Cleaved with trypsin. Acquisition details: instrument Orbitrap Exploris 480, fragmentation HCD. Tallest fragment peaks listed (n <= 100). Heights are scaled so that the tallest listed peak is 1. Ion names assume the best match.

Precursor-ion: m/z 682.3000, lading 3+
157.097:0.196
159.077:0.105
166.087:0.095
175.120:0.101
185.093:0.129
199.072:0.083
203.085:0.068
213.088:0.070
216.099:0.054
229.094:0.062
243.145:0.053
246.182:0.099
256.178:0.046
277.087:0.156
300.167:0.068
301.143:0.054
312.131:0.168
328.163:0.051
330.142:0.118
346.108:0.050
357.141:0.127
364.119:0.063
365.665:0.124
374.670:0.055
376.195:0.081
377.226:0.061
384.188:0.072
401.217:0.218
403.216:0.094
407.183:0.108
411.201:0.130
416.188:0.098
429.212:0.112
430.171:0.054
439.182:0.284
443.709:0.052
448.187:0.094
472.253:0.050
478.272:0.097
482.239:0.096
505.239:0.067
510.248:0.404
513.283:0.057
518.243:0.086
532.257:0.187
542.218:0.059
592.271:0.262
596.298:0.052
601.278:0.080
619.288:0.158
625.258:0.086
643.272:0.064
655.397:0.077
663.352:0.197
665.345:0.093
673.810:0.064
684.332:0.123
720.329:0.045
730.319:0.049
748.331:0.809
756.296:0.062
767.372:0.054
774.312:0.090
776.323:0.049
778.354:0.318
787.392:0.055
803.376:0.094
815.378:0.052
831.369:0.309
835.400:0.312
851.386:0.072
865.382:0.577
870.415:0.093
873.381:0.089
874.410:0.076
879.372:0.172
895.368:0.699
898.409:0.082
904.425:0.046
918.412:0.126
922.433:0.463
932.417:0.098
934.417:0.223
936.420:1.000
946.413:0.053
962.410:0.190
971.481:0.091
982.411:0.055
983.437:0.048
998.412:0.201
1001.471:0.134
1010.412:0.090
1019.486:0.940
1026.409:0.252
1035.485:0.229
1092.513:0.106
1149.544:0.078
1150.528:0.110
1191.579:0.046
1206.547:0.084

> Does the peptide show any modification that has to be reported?
Yes, record oxidation on M3 and oxidation on M7.

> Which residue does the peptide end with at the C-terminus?
K = lysine.

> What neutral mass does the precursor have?
A neutral mass of 2043.878 Da follows from (m/z − 1.00728) × 3.

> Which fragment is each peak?
246.182	y2 +VK
377.226	y3 +M
478.272	y4 +T
663.352	y6 +GQ
835.400	y8 +GD
922.433	y9 +S
1019.486	y10 +P
510.248	y10++
1150.528	y11 +M
256.178	b2 +RV
403.216	b3 +M[Oxidation]
532.257	b4 +E
619.288	b5 +S
748.331	b6 +E
374.670	b6++
895.368	b7 +M[Oxidation]
448.187	b7++
1026.409	b8 +M
904.425	y9-H2O
1001.471	y10-H2O
601.278	b5-H2O
301.143	b5-H2O++
684.332	b6-CH4SO
730.319	b6-H2O
365.665	b6-H2O++
831.369	b7-CH4SO
439.182	b7-H2O++
962.410	b8-CH4SO
625.258	b11-H2O++
998.412	a8
157.097	internal-PS-CO
185.093	internal-PS
277.087	internal-M[Oxidation]E
346.108	internal-M[Oxidation]ES-H2O
357.141	internal-PSGD
364.119	internal-M[Oxidation]ES

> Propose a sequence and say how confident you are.
RVM[Oxidation]ESEM[Oxidation]MPSGDGQTMVK
Confidence: secure
Likely also present: TGGGGVASWSESNR, charge 2, m/z 682.81; its peaks: b2 159.077, y1 175.120, b3 216.099, b5 330.142, y3 376.195, b6 429.212, y4 505.239, y5 592.271, y6 778.354, y7 865.382, y8 936.420, y9 1035.485, y10 1092.513, y12 1206.547